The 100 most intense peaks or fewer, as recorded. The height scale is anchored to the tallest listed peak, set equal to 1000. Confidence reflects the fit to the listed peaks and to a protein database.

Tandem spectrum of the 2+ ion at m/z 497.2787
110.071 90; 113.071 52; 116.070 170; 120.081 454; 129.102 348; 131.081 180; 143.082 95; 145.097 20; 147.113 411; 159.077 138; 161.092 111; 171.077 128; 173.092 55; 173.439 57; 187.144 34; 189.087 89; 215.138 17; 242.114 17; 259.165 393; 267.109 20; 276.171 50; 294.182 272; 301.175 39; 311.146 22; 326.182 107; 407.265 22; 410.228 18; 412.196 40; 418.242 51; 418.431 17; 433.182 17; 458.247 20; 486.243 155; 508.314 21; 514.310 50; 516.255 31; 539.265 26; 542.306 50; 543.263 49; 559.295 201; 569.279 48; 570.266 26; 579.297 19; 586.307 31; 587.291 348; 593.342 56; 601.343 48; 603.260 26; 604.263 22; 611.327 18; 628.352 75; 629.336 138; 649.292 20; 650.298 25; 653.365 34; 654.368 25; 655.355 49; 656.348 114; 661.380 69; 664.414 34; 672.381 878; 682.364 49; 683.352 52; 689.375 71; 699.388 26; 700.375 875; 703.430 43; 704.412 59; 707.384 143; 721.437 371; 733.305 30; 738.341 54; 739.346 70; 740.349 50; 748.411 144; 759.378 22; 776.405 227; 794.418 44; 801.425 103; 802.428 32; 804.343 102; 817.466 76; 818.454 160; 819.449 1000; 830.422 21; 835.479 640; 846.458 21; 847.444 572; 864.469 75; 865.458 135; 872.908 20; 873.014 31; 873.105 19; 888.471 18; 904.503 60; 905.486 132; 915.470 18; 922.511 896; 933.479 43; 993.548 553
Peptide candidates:
#1 ASNGRTLFK | 0.99
Mods: none
Explained intensity: 70%
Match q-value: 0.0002
From protein: DnaJ homolog subfamily C member 13 (DNAJC13, O75165)
Residues: 560-568
Precursor neutral mass: 992.543 Da
Labelled peaks: 120.081 = F immonium, 129.102 = y1-18, 131.081 = a2, 147.113 = y1, 159.077 = b2, 187.144 = internal TL-28, 215.138 = internal TL, 276.171 = y2-18, 294.182 = y2, 407.265 = y3, 418.242 = y7^2+, 458.247 = a5, 486.243 = b5, 508.314 = y4, 559.295 = a6, 569.279 = b6-18, 570.266 = b6-17, 587.291 = b6, 664.414 = y5, 672.381 = a7, 682.364 = b7-18, 683.352 = b7-17, 700.375 = b7, 703.430 = y6-18, 704.412 = y6-17, 721.437 = y6, 817.466 = y7-18, 818.454 = y7-17, 819.449 = a8, 830.422 = b8-17, 835.479 = y7, 847.444 = b8, 904.503 = y8-18, 905.486 = y8-17, 922.511 = y8, 993.548 = parent

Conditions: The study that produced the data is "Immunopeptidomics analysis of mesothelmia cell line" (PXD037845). The analysed material came from Homo sapiens. No protease step here; the peptides were measured undigested. MS instrument: Orbitrap Fusion.